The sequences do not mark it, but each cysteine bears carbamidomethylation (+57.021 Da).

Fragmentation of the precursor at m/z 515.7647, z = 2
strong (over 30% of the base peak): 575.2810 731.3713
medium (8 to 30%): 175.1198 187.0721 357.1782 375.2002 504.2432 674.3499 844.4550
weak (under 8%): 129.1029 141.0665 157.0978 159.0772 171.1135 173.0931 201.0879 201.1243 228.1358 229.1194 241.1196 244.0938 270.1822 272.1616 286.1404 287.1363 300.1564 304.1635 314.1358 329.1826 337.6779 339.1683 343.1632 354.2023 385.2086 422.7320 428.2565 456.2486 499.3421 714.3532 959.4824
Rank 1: ADIGVAEAER
Probability: 99%
Monoisotopic mass: 1029.5091 Da
Explained intensity: 93%
From protein: Flotillin-2 (FLOT2, Q14254)
Residues: 179-188
Marked peaks: [(175.1198, "y1"), (304.1635, "y2"), (375.2002, "y3"), (504.2432, "y4"), (575.2810, "y5"), (674.3499, "y6"), (337.6779, "y6++"), (731.3713, "y7"), (844.4550, "y8"), (422.7320, "y8++"), (959.4824, "y9"), (187.0721, "b2"), (300.1564, "b3"), (357.1782, "b4"), (456.2486, "b5"), (287.1363, "y2-NH3"), (339.1683, "b4-H2O"), (159.0772, "a2"), (272.1616, "a3"), (329.1826, "a4"), (129.1029, "int GV-CO"), (157.0978, "int GV"), (171.1135, "int IG"), (173.0931, "int AE-CO"), (201.0879, "int AE"), (201.1243, "int DI-CO"), (228.1358, "int GVA"), (229.1194, "int DI"), (270.1822, "int IGV"), (286.1404, "int DIG"), (385.2086, "int DIGV")]

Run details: The sample derives from Homo sapiens. Tandem mass spectra were obtained by HCD.